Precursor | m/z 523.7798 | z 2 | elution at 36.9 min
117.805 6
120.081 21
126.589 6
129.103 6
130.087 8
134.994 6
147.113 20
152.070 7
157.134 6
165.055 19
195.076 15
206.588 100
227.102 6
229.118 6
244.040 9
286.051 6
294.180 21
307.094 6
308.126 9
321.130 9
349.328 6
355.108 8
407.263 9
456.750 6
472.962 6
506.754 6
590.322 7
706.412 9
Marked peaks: imm(F) 120.08 | y1-H2O 129.10 | y1-NH3 130.09 | y1 147.11 | b2-NH3 195.08 | y2 294.18 | y3 407.26 | y6 706.41
Possible peptides:
1) NPEAIDLFK: confident, 99%
Calculated monoisotopic mass: 1045.5444 Da
Cleavages seen: 4 of 8
Protein: Condensin complex subunit 1 C-terminal domain-containing protein (PF1544, Q8U0P2)
Protein's organism: Pyrococcus furiosus
Neutral mass: 1045.545 Da
Order not fixed by the main ion series: N1-E3, A4-D6

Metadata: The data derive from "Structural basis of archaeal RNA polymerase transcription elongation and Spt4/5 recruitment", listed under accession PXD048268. The sample material stems from Pyrococcus furiosus. Structure-function study of archaeal RNA polymerase and Spt4/5 in Pyrococcus furiosus. Affinity purification-mass spectrometry compared His-tagged RNA polymerase (rpoD-tagged strain) pulldowns with a His-tag-only control strain to identify interacting proteins, four replicates each. Recorded for this sample: strain: HisOnly; material: His-tag affinity eluate from cell lysate; genotype: plasmid expressing 6xHis-tag only; treatment: pulldown bait: His-tag only (control); time: 12 hours growth; medium: half-strength SME with yeast extract, peptone, pyruvate; setting: 95 °C, anaerobic. Digestion: trypsin. Spectrometer: Q Exactive HF.